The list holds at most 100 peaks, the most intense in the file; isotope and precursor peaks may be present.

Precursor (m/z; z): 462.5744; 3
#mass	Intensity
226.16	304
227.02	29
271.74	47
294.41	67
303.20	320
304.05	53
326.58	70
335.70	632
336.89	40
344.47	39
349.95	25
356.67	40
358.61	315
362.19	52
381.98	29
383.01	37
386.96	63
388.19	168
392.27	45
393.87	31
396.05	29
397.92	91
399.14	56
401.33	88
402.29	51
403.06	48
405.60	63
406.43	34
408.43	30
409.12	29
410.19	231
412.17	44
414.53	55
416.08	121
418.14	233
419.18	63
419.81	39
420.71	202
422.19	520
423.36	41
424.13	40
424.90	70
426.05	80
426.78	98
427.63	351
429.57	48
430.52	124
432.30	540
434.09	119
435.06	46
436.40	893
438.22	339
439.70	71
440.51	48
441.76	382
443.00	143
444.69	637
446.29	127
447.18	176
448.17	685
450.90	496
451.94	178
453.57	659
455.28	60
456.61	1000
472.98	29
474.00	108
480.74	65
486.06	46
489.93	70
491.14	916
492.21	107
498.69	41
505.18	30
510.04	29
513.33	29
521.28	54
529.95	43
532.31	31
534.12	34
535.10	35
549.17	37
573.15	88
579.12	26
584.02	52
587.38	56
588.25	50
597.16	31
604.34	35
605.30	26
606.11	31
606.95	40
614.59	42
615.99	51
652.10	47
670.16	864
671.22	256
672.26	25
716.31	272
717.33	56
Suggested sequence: (tmtpro)-GEPQPSSHSR - 98%
Modified residues: a TMTpro tag on the N-terminus; Formula: C51[13C]7H93N17[15N]2O20; Error: -0.4 ppm; Protein match: Mechanosensitive cation channel TMEM63A (TMEM63A, O94886); Protein positions: 379-388; Observed mass: 1384.701 Da
Annotated peaks:
335.70 y6 2+
362.19 b1
441.76 b6-H2O 2+
448.17 y8 2+
450.90 b6 2+
456.61 precursor-H2O 3+
491.14 b2
492.21 b2 iso1
573.15 y5
670.16 y6
671.22 y6 iso1
716.31 b4
717.33 b4 iso1

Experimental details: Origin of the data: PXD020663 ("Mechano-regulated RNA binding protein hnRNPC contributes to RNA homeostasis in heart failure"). organism=Homo sapiens. Protein cleavage by trypsin. The peptide ions were fragmented by CID; the mass spectrometer was Orbitrap Fusion Lumos. Fragment tolerance: 0.5 m/z.